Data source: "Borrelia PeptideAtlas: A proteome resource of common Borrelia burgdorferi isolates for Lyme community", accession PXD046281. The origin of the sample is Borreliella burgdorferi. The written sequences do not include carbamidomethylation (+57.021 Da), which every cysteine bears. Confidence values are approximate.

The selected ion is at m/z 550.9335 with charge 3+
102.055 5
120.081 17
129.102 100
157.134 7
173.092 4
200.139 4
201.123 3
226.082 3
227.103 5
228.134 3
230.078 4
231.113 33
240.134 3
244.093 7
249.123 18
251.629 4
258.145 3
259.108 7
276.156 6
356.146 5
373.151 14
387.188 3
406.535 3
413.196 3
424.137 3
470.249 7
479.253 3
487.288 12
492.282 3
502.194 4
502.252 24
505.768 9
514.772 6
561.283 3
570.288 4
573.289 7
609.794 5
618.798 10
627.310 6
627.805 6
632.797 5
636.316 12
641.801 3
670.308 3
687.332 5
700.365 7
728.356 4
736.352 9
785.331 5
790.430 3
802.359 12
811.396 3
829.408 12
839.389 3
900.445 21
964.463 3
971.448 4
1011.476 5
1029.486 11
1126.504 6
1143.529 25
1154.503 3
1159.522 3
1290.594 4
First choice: unknown